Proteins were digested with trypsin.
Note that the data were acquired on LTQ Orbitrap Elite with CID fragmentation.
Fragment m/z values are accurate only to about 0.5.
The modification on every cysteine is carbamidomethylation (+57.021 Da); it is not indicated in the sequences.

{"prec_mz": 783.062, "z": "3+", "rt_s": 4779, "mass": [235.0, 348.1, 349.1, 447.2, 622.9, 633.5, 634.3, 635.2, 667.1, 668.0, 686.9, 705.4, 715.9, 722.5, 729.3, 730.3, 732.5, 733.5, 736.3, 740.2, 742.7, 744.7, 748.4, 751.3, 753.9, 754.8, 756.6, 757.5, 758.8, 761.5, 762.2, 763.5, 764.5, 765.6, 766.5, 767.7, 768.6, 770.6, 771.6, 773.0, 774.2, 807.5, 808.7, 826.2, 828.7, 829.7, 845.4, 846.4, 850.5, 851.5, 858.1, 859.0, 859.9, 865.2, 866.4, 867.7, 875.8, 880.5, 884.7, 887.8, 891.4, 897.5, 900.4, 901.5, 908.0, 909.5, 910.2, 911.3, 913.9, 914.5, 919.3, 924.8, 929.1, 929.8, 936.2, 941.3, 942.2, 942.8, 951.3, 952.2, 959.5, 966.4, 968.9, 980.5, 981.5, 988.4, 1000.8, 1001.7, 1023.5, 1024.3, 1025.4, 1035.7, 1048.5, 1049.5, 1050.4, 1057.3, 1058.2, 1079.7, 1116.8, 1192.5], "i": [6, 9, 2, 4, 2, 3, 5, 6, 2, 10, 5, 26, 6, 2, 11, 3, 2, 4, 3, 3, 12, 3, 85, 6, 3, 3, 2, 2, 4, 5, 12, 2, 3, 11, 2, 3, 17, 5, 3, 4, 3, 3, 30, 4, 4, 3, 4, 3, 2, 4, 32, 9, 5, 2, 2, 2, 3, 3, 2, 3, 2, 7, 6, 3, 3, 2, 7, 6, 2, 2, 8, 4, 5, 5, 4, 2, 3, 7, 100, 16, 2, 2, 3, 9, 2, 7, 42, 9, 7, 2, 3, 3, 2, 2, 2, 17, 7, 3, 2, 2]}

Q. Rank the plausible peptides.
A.
1. SFLVWVNEEDHLRVISM(ox)EK: 99%

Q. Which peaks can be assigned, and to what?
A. [(951.3, "y15(2+)"), (1000.8, "y16(2+)"), (858.1, "y14(2+)"), (808.7, "y13(2+)"), (705.4, "y6-NH3 or y17(3+)"), (1057.3, "y17(2+)"), (742.7, "y12-H2O(2+) or y12-NH3(2+)"), (348.1, "b3"), (235.0, "b2"), (447.2, "b4"), (732.5, "b6"), (722.5, "y6")]

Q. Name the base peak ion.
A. The signal at m/z 951.3 corresponds to y15(2+), namely the last 15 residues (WVNEEDHLRVISMEK), charge 2+.